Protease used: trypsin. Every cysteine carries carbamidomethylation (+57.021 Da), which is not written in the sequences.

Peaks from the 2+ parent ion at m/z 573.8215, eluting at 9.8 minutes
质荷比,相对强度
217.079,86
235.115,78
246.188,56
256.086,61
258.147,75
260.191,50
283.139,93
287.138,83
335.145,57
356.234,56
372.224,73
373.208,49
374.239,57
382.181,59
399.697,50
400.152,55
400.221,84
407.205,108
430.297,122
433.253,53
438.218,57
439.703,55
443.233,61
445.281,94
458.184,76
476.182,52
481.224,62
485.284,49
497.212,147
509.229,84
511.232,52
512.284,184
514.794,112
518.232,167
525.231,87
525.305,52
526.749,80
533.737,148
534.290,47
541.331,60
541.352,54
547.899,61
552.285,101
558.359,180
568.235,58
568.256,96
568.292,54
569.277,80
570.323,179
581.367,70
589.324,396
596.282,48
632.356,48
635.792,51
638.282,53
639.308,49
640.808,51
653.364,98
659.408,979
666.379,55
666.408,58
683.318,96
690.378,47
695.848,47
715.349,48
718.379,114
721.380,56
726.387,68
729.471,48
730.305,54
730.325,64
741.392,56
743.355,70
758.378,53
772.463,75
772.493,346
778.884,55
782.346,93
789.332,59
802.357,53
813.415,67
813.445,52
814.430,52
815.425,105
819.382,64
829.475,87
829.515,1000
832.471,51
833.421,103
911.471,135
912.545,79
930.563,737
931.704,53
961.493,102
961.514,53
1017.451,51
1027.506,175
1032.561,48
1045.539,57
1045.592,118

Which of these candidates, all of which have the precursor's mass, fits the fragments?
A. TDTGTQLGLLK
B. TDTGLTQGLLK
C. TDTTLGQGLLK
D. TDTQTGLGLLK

B, peptide TDTGLTQGLLK. Matches (b and y ions) = 6 for A, 8 for B, 6 for C and 5 for D.

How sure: 99%
Matched peaks:
217.079,b2
373.208,internal TGLT
400.221,internal GLTQ
430.297,y4
541.331,y5-NH3
558.359,y5
659.408,y6
772.493,y7
829.515,y8
912.545,y9-H2O
930.563,y9
1045.592,y10